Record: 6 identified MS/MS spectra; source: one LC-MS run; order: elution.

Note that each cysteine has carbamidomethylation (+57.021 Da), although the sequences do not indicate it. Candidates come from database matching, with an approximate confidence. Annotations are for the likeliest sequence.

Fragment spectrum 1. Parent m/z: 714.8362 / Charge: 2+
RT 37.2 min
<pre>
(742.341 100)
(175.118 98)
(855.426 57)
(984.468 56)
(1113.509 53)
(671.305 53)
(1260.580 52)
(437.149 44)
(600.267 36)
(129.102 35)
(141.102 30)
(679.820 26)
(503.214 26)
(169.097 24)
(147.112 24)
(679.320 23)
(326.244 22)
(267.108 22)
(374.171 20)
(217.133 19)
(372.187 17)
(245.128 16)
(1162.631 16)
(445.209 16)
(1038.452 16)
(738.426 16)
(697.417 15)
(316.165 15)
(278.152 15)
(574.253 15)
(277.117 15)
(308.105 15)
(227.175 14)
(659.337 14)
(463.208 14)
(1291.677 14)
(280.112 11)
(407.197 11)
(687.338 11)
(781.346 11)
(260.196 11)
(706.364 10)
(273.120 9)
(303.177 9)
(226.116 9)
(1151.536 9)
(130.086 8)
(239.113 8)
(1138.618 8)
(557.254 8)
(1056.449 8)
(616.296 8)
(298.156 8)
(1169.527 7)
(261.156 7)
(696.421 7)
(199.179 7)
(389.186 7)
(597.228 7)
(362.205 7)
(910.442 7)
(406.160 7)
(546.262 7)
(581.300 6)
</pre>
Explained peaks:
- 175.118: y1 +R
- 303.177: y3 +GA
- 463.208: y4 +C
- 600.267: y5 +H
- 671.305: y6 +A
- 742.341: y7 +A
- 855.426: y8 +I
- 984.468: y9 +E
- 1113.509: y10 +E
- 557.254: y10^2+
- 1260.580: y11 +F
- 679.320: y12^2+ +P
- 169.097: b2 +AP
- 316.165: b3 +F
- 445.209: b4 +E
- 574.253: b5 +E
- 687.338: b6 +I
- 298.156: b3-H2O
- 141.102: a2
- 659.337: a6
- 217.133: internal PF-CO
- 245.128: internal PF
- 277.117: internal FE
- 374.171: internal PFE
- 406.160: internal FEE
- 503.214: internal PFEE
- 616.296: internal PFEEI
- 679.820: y12^2+ M+1
Peptide: APFEEIAAHCGAR
P(correct): 99%
Could also be: none
Modified residues: only the fixed ones
Calculated monoisotopic mass: 1427.6616 Da
Observed mass: 1427.658 Da
Residues whose order the peaks leave open: G11-A12
Further peaks fit a co-eluting peptide: HEDTNLASSTIIK, 2+, precursor 714.87. Ions: y1 147.112, y2 260.196, b2 267.108, b5 597.228, b7 781.346, y11 1162.631, y12 1291.677

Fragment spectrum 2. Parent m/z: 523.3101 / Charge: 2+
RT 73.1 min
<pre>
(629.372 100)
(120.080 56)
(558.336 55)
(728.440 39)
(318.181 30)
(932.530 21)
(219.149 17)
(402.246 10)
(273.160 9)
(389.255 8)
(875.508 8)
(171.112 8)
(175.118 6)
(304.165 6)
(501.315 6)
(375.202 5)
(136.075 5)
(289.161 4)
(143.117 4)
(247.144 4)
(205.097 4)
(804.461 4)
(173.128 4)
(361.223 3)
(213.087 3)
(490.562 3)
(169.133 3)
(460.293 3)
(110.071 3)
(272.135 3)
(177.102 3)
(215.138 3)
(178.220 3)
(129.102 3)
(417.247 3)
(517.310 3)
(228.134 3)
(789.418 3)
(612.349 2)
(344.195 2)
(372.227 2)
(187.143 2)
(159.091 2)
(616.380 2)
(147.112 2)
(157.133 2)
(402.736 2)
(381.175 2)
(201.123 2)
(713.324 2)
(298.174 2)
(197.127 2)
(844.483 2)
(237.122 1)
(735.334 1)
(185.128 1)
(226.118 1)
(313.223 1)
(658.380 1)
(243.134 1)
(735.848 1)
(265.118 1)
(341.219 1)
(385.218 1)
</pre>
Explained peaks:
- 175.118: y1 +R
- 289.161: y2 +N
- 402.246: y3 +I
- 501.315: y4 +V
- 558.336: y5 +G
- 629.372: y6 +A
- 728.440: y7 +V
- 875.508: y8 +F
- 932.530: y9 +G
- 171.112: b2 +LG
- 318.181: b3 +F
- 417.247: b4 +V
- 272.135: y2-NH3
- 385.218: y3-NH3
- 612.349: y6-NH3
- 143.117: a2
- 389.255: a4
- 177.102: internal GF-CO
- 205.097: internal GF
- 219.149: internal FV-CO
- 228.134: internal IN
- 247.144: internal FV
- 304.165: internal GFV
- 341.219: internal AGVI
- 375.202: internal GFVA
- 120.080: imm. F
Peptide: LGFVAGVINR
P(correct): 99%
Could also be: none
Modified residues: none
Calculated monoisotopic mass: 1044.6080 Da
Observed mass: 1044.606 Da
Residues whose order the peaks leave open: none

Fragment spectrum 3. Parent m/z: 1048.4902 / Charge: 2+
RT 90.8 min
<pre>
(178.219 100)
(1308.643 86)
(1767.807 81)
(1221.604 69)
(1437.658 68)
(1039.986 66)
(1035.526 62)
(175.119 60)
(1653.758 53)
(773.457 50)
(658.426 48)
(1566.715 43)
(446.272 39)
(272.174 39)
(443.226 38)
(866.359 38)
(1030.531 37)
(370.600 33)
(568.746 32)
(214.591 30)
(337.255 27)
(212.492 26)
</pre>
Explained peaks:
- 175.119: y1 +R
- 446.272: y4 +SAL
- 658.426: y6 +LV
- 773.457: y7 +D
- 1035.526: y9 +FD
- 1221.604: y11 +GE
- 1308.643: y12 +S
- 1437.658: y13 +E
- 1566.715: y14 +E
- 1653.758: y15 +S
- 1767.807: y16 +N
- 443.226: b4
- 1039.986: precursor-NH3^2+
Peptide: AKENSEESGEFDDLVSALR
P(correct): 99%
Could also be: none
Modified residues: none
Calculated monoisotopic mass: 2094.9706 Da
Observed mass: 2094.966 Da
Residues whose order the peaks leave open: A1-E3, G9-E10, F11-D12, L14-V15, S16-L18

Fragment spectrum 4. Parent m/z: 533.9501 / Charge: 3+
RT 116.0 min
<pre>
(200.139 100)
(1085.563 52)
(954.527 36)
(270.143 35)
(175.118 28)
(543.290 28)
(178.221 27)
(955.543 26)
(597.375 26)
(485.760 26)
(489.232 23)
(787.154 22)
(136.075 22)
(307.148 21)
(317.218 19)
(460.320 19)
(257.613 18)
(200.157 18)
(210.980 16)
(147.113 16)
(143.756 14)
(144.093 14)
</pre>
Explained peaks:
- 147.113: y1 +K
- 460.320: y4 +TVL
- 597.375: y5 +H
- 954.527: y8 +DEI
- 1085.563: y9 +M
- 543.290: y9^2+
- 200.139: a2
Peptide: NLSTVMDEIHTVLK
P(correct): 90%
Could also be: none
Modified residues: none
Calculated monoisotopic mass: 1598.8338 Da
Observed mass: 1598.828 Da
Residues whose order the peaks leave open: N1-V5, D7-I9, T11-L13

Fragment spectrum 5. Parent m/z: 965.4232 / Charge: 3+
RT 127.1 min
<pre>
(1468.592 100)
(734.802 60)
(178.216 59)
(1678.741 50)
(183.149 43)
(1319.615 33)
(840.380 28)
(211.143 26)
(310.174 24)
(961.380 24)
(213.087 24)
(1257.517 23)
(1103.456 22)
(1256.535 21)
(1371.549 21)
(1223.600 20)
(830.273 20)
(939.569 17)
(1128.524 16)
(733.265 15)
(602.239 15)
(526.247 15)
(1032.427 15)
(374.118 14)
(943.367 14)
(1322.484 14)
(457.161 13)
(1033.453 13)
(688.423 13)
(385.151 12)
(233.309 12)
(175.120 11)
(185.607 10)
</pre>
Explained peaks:
- 310.174: y2 +YK
- 526.247: y4 +SE
- 1256.535: y10
- 1371.549: y11 +D
- 1468.592: y12 +P
- 734.802: y12^2+
- 1678.741: y14 +PL
- 733.265: b6
- 961.380: b8 +LD
- 1032.427: b9 +A
- 1103.456: b10 +A
- 943.367: b8-H2O
- 183.149: internal LP-CO
- 211.143: internal LP
- 213.087: internal PD
- 374.118: internal EED
Peptide: EMVEEDLDAALPLPDEDEEDLSEYK
P(correct): 90%
Could also be: none
Modified residues: none
Calculated monoisotopic mass: 2893.2587 Da
Observed mass: 2893.248 Da
Residues whose order the peaks leave open: E1-D6, L7-D8, P12-L13, E16-L21, S22-E23, Y24-K25

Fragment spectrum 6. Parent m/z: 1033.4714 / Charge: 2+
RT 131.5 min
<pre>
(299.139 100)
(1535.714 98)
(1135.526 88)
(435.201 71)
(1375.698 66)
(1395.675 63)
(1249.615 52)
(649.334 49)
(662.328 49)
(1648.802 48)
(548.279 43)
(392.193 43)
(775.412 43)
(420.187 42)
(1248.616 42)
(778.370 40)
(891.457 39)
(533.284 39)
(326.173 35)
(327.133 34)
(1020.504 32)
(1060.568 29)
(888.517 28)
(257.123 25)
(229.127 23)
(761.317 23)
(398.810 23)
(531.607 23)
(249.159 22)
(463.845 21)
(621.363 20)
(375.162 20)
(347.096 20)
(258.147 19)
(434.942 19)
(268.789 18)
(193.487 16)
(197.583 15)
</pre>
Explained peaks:
- 435.201: y3 +CQK
- 548.279: y4 +L
- 649.334: y5 +T
- 778.370: y6 +E
- 891.457: y7 +L
- 1020.504: y8 +E
- 1135.526: y9 +D
- 1248.616: y10 +I
- 1395.675: y11 +F
- 327.133: b2 +YY
- 258.147: y2-NH3
- 299.139: a2
- 1249.615: y10 M+1
Peptide: YYGGTEFIDELETLCQK
P(correct): 99%
Could also be: none
Modified residues: only the fixed ones
Calculated monoisotopic mass: 2064.9350 Da
Observed mass: 2064.928 Da
Residues whose order the peaks leave open: G3-E6, C15-K17

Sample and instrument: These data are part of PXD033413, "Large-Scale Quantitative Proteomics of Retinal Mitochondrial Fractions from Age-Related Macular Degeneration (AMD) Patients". The sample comes from Homo sapiens. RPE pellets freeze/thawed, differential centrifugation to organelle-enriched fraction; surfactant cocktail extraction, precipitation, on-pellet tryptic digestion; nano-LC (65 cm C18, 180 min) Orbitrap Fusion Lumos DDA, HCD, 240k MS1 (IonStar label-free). Sample details: material: retinal pigment epithelium, organelle-enriched fraction; clinical group: early AMD (Minnesota Grading System stage 2). Protein digestion was performed with trypsin. Analysis was carried out on Orbitrap Fusion Lumos.